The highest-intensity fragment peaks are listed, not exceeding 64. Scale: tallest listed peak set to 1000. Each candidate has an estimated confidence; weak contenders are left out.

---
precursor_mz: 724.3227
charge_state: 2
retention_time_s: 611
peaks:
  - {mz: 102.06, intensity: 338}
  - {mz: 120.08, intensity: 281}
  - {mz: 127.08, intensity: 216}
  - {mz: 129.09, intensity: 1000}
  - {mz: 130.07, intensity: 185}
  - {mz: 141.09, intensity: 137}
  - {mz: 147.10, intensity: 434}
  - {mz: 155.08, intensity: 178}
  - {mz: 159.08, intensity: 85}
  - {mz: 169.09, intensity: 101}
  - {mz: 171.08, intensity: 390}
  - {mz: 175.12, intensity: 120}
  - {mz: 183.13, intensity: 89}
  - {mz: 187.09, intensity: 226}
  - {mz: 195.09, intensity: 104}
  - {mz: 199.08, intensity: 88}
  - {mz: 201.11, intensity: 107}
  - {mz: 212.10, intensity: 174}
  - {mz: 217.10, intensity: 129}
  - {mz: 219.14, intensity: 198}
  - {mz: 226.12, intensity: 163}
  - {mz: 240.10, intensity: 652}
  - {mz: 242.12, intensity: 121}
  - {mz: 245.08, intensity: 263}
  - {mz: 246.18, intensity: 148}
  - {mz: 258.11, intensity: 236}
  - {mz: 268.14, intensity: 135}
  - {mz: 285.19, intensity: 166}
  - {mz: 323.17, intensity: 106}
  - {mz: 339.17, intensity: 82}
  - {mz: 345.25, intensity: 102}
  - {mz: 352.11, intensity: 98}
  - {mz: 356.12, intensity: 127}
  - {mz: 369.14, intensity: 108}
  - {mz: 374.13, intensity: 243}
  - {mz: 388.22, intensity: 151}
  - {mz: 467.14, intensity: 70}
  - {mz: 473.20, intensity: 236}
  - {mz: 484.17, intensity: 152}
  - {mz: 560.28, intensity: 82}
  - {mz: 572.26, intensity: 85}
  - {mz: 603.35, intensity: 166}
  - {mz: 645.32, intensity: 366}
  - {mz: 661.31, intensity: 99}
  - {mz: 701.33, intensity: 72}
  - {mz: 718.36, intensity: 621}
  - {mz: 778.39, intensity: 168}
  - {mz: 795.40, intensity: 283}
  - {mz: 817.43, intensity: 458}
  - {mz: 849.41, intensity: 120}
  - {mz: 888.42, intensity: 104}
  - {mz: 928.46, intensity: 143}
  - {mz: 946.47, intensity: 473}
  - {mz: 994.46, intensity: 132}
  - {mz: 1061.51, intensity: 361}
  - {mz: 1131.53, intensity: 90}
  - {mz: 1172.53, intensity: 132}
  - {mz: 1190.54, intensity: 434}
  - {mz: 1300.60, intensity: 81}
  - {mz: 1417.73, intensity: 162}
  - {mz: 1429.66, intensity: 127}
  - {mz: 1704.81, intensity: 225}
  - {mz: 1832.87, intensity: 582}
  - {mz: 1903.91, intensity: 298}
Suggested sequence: EQEDEVDEEVVK
Confidence in the match: 0.99
Close rivals: none
Mods: none | Formula: C59H94N14O28 | Theoretical neutral mass: 1446.6362 Da | Matched intensity: 34% | Observed mass: 1446.631 Da
Ion assignments: b2-18 (240.10), y6 (718.36), y8 (946.47), y7 (817.43), y10 (1190.54), y9 (1061.51), a1 (102.06), b2 (258.11), y5 (603.35), b4-18 (484.17), y2 (246.18), y8-18 (928.46), y10-18 (1172.53), b3-18 (369.14), y3 (345.25), y11-18 (1300.60), y6-17 (701.33)

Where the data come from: Protein cleavage by trypsin.